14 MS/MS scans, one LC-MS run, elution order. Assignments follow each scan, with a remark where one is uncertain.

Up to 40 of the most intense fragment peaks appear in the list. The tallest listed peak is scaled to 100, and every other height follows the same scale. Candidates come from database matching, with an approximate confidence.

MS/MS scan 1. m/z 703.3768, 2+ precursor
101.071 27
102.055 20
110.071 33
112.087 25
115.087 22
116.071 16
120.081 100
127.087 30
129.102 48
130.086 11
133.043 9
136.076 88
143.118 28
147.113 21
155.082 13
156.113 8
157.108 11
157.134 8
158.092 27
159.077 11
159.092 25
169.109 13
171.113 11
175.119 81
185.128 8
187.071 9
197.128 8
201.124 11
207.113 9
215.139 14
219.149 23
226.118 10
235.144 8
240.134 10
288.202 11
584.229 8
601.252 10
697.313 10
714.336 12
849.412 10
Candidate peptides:
#1 RGEEELYALGIR | highly likely
Elemental formula: C61H100N18O20 | Bond coverage: 4 of 11 | Measured neutral mass: 1404.739 Da
Peak identities: imm. E at 102.055, imm. R-NH3 at 112.087, imm. Y at 136.076, y1-H2O at 157.108, y1-NH3 at 158.092, y1 at 175.119, y2 at 288.202, b5-NH3 at 584.229, b5 at 601.252, b6-NH3 at 697.313, b6 at 714.336

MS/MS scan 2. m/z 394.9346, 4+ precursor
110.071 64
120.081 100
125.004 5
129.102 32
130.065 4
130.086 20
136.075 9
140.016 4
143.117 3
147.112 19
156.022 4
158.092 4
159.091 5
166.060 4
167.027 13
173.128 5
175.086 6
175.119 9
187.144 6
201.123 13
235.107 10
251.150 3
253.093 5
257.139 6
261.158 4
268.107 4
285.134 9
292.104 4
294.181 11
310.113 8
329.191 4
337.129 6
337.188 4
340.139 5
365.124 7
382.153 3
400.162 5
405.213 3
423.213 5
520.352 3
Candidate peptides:
#1 DFHFNAGDHLEFK | highly likely
Elemental formula: C73H97N19O21 | Bond coverage: 5 of 12 | Measured neutral mass: 1575.709 Da
Peak identities: imm. H at 110.071, imm. F at 120.081, y1-H2O at 129.102, y1-NH3 at 130.086, y1 at 147.112, a2 at 235.107, HL internal at 251.150, DH internal at 253.093, FH-CO internal at 257.139, FH internal at 285.134, y2 at 294.181, GDH internal at 310.113, y5++ at 337.188, b3-H2O at 382.153, b3 at 400.162, y3-H2O at 405.213, y7++ at 423.213

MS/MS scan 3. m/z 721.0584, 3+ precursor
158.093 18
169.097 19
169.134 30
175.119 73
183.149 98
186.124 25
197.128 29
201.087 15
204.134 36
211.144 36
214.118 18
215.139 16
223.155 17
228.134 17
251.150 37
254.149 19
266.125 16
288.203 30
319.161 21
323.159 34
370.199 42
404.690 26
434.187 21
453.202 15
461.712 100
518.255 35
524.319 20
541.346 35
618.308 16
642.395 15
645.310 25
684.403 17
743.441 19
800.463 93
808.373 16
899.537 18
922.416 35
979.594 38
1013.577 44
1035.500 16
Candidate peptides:
#1 HLHQEYNLLNVGTTPVGIR | almost certain
Elemental formula: C96H153N29O28 | Bond coverage: 13 of 18 | Measured neutral mass: 2160.153 Da
Peak identities: y1-NH3 at 158.093, PV-CO internal at 169.134, y1 at 175.119, NV-CO internal at 186.124, PV internal at 197.128, NV internal at 214.118, a2 at 223.155, NL internal at 228.134, b2 at 251.150, PVG internal at 254.149, HQ internal at 266.125, y2 at 288.203, b5++ at 323.159, b3-H2O at 370.199, b6++ at 404.690, b7-NH3++ at 453.202, b7++ at 461.712, b8++ at 518.255, y5-NH3 at 524.319, y5 at 541.346, y6 at 642.395, b5 at 645.310, y7 at 743.441, y8 at 800.463, b6 at 808.373, y9 at 899.537, b7 at 922.416, y10 at 1013.577, b8 at 1035.500

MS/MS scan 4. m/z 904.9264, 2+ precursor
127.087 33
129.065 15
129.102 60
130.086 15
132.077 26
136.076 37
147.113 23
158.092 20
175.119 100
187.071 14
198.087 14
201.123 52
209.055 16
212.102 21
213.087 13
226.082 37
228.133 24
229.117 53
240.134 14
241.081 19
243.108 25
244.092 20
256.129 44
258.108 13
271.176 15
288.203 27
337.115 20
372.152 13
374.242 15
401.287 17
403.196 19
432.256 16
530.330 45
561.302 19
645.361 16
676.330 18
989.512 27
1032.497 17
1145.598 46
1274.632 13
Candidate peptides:
#1 VENQEGVM(ox)NFDEILR | highly likely
Elemental formula: C76H121N21O28S | Bond coverage: 6 of 14 | Measured neutral mass: 1807.838 Da
Peak identities: y1-NH3 at 158.092, y1 at 175.119, a2 at 201.123, b2 at 229.117, y2-NH3 at 271.176, y2 at 288.203, ENQ internal at 372.152, y3 at 401.287, y4 at 530.330, y5 at 645.361, y8-CH4SO at 989.512, y10-CH4SO at 1145.598, y11-CH4SO at 1274.632

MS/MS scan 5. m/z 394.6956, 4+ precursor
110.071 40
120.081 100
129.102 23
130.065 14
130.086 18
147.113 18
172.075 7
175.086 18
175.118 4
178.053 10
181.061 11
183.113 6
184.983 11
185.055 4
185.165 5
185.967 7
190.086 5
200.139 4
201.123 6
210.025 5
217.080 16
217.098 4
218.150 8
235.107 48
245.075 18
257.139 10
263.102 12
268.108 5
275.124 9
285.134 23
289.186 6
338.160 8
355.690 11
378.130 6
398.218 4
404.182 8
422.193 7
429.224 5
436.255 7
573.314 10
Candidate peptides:
#1 DFDEVLFHHFAAK | almost certain
Elemental formula: C75H102N18O20 | Bond coverage: 9 of 12 | Measured neutral mass: 1574.753 Da
Peak identities: imm. H at 110.071, imm. F at 120.081, y1-H2O at 129.102, y1-NH3 at 130.086, y1 at 147.113, y2-H2O at 200.139, y2-NH3 at 201.123, DE-CO internal at 217.080, y2 at 218.150, a2 at 235.107, DE internal at 245.075, FH-CO internal at 257.139, b2 at 263.102, HH internal at 275.124, FH internal at 285.134, y3 at 289.186, y6++ at 355.690, b3 at 378.130, LFH internal at 398.218, FHH internal at 422.193, y7++ at 429.224, y4 at 436.255, y5 at 573.314

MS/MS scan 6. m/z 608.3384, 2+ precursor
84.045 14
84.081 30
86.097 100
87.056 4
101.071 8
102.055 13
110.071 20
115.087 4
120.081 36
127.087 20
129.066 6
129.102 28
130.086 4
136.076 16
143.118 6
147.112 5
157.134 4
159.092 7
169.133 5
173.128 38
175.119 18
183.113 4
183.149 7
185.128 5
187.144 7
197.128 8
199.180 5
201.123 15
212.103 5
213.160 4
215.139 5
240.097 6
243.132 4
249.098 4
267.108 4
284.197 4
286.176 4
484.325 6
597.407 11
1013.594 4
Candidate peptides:
#1 IDGGEVLFLPR | about even
Measured neutral mass: 1214.662 Da
Peak identities: imm. E-H2O at 84.045, imm. L/I at 86.097, imm. E at 102.055, imm. F at 120.081, y1 at 175.119, a2 at 201.123

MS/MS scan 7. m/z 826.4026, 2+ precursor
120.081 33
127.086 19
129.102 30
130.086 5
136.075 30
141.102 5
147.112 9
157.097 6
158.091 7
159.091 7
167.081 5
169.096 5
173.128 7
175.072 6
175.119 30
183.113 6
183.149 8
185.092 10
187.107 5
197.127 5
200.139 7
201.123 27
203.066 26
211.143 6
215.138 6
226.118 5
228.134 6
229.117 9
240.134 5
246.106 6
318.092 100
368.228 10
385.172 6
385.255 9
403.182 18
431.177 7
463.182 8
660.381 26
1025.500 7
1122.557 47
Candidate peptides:
#1 SDDIVPSYDFQPIR | almost certain
Elemental formula: C74H110N18O25 | Bond coverage: 8 of 13 | Measured neutral mass: 1650.791 Da
Peak identities: imm. F at 120.081, imm. Y at 136.075, PS-CO internal at 157.097, y1-NH3 at 158.091, PS-H2O internal at 167.081, a2 at 175.072, y1 at 175.119, PI-CO internal at 183.149, PS internal at 185.092, VP internal at 197.127, DI-CO internal at 201.123, b2 at 203.066, PI internal at 211.143, QP internal at 226.118, DI internal at 229.117, b3 at 318.092, y3-NH3 at 368.228, y3 at 385.255, a4 at 403.182, b4 at 431.177, PSYD internal at 463.182, y5 at 660.381, y8 at 1025.500, y9 at 1122.557

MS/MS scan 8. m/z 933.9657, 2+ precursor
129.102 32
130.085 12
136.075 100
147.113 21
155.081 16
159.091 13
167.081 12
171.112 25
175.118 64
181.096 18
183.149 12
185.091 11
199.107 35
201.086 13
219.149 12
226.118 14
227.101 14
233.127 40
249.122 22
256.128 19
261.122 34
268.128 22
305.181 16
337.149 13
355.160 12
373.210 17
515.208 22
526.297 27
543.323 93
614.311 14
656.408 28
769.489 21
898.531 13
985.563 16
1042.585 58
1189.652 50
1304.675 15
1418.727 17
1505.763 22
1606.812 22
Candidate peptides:
#1 YPTSNDFGSEIIPSAIR | almost certain
Elemental formula: C83H127N21O28 | Bond coverage: 12 of 16 | Measured neutral mass: 1865.917 Da
Peak identities: imm. Y at 136.075, PS-H2O internal at 167.081, PT-CO internal at 171.112, y1 at 175.118, PT-H2O internal at 181.096, PS internal at 185.091, PT internal at 199.107, a2 at 233.127, PSA internal at 256.128, b2 at 261.122, PTSND internal at 515.208, y5-NH3 at 526.297, y5 at 543.323, y6 at 656.408, y7 at 769.489, y8 at 898.531, y9 at 985.563, y10 at 1042.585, y11 at 1189.652, y12 at 1304.675, y13 at 1418.727, y14 at 1505.763, y15 at 1606.812

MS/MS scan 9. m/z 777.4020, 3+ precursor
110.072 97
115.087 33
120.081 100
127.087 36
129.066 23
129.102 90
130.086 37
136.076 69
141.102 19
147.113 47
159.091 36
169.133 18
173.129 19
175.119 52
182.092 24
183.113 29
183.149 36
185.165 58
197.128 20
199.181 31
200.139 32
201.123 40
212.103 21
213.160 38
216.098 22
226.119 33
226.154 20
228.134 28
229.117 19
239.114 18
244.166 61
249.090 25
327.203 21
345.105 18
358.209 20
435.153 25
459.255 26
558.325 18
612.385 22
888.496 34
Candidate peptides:
#1 M(ox)TGEIGTNVQIVGDDLLVTNPK | highly likely
Elemental formula: C99H168N26O36S | Bond coverage: 7 of 21 | Measured neutral mass: 2329.184 Da
Peak identities: y1-H2O at 129.102, y1-NH3 at 130.086, y1 at 147.113, y2-H2O at 226.154, y2 at 244.166, b2 at 249.090, y6-H2O++ at 327.203, y3 at 358.209, b4 at 435.153, y4 at 459.255, y5 at 558.325

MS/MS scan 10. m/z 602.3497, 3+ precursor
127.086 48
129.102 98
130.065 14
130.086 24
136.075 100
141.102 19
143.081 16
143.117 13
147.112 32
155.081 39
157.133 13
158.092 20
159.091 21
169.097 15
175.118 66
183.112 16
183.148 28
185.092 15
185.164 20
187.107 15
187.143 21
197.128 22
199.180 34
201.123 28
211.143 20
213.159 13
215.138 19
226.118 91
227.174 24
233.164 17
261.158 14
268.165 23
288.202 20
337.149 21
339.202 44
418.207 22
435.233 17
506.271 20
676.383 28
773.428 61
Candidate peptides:
#1 LLEPQLPQLPGIAPYR | highly likely
Elemental formula: C85H137N21O22 | Bond coverage: 6 of 15 | Measured neutral mass: 1804.027 Da
Peak identities: imm. Y at 136.075, y1-NH3 at 158.092, y1 at 175.118, a2 at 199.180, b2 at 227.174, LPG internal at 268.165, PQL internal at 339.202, y3-NH3 at 418.207, y3 at 435.233, y4 at 506.271, y6 at 676.383, y7 at 773.428

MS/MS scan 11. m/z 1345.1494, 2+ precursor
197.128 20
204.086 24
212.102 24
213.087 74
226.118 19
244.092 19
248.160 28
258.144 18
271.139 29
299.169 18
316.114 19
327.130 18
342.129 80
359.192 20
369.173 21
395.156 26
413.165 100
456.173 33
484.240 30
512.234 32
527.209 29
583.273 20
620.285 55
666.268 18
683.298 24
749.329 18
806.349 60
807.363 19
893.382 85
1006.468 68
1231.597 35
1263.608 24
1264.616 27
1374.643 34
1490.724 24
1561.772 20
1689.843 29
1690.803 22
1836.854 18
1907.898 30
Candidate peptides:
#1 GVNPDEAVAFGAAVQGSILSGEGGEETK | highly likely
Elemental formula: C114H181N31O44 | Bond coverage: 13 of 27 | Measured neutral mass: 2688.284 Da
Peak identities: NP internal at 212.102, PD internal at 213.087, GEG internal at 244.092, y2 at 248.160, GSI internal at 258.144, b3 at 271.139, AVQ internal at 299.169, DEA internal at 316.114, NPD internal at 327.130, PDE internal at 342.129, y3-H2O at 359.192, PDEA internal at 413.165, NPDE internal at 456.173, PDEAV internal at 512.234, PDEAVA internal at 583.273, y6 at 620.285, b7-NH3 at 666.268, b7 at 683.298, y7 at 749.329, y8 at 806.349, y9 at 893.382, y10 at 1006.468, y13 at 1263.608, y13 13C at 1264.616, y14-NH3 at 1374.643, y15 at 1490.724, y16 at 1561.772, y18 at 1689.843, y20 at 1907.898

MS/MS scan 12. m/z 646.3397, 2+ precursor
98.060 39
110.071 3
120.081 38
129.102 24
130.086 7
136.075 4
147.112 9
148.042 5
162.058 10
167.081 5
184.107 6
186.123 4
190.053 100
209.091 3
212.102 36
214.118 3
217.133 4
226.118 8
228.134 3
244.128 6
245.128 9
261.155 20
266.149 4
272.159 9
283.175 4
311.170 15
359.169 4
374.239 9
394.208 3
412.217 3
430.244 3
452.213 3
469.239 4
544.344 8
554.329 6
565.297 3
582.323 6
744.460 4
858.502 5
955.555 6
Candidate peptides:
#1 (ac)-M(ox)FPNVTGLLNK | almost certain
Elemental formula: C58H94N14O17S | Bond coverage: 8 of 10 | Measured neutral mass: 1290.665 Da
Peak identities: imm. F at 120.081, y1-H2O at 129.102, y1-NH3 at 130.086, y1 at 147.112, a1 at 162.058, PN-CO internal at 184.107, NV-CO internal at 186.123, b1 at 190.053, PN internal at 212.102, NV internal at 214.118, FP-CO internal at 217.133, LN internal at 228.134, y2-NH3 at 244.128, FP internal at 245.128, y2 at 261.155, TGL internal at 272.159, PNV internal at 311.170, FPN internal at 359.169, y3 at 374.239, PNVT internal at 412.217, PNVTG internal at 469.239, y5 at 544.344, PNVTGL internal at 582.323, y7 at 744.460, y8 at 858.502, y9 at 955.555

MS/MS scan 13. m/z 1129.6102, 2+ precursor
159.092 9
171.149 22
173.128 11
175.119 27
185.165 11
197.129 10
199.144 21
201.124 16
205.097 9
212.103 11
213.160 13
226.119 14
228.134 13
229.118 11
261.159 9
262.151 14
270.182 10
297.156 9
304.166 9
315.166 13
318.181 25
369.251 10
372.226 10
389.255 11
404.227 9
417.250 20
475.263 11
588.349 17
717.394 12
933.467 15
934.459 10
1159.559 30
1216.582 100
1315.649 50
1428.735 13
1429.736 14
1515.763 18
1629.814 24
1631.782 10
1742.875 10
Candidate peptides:
#1 VVLGFLNSLVGPESEELAAASR | almost certain
Elemental formula: C100H164N26O33 | Bond coverage: 15 of 21 | Measured neutral mass: 2257.206 Da
Peak identities: a2 at 171.149, SL-CO internal at 173.128, y1 at 175.119, VL-CO internal at 185.165, b2 at 199.144, SL internal at 201.124, GF internal at 205.097, VL internal at 213.160, LN internal at 228.134, FL internal at 261.159, y2 at 262.151, VLG internal at 270.182, LNS-H2O internal at 297.156, LNS internal at 315.166, LGF internal at 318.181, b4 at 369.251, y4 at 404.227, VLGF internal at 417.250, y5 at 475.263, y6 at 588.349, y7 at 717.394, y9 at 933.467, y11 at 1159.559, y12 at 1216.582, y13 at 1315.649, y14 at 1428.735, y14 13C at 1429.736, y15 at 1515.763, y16 at 1629.814

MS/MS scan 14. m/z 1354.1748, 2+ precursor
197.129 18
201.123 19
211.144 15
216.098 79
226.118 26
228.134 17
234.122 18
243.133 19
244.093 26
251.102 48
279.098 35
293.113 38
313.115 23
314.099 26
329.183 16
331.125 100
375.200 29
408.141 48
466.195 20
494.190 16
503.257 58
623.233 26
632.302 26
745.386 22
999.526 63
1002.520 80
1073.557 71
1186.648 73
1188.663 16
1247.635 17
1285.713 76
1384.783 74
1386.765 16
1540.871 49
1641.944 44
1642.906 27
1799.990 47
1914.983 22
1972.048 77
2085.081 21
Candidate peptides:
#1 SQDYEIGDGTTGVVVLAGSLLEQAER | almost certain
Elemental formula: C115H187N31O44 | Bond coverage: 16 of 25 | Measured neutral mass: 2706.335 Da
Peak identities: SL internal at 201.123, b2 at 216.098, EI internal at 243.133, QD internal at 244.093, DY-CO internal at 251.102, DY internal at 279.098, YE internal at 293.113, b3-H2O at 313.115, b3-NH3 at 314.099, LAGS internal at 329.183, b3 at 331.125, y3 at 375.200, DYE internal at 408.141, a4 at 466.195, b4 at 494.190, y4 at 503.257, b5 at 623.233, y5 at 632.302, y6 at 745.386, y9 at 1002.520, y10 at 1073.557, y11 at 1186.648, y12 at 1285.713, y13 at 1384.783, y15 at 1540.871, y18 at 1799.990, y20 at 1972.048

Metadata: Enzyme: trypsin. The spectra were recorded with HCD fragmentation.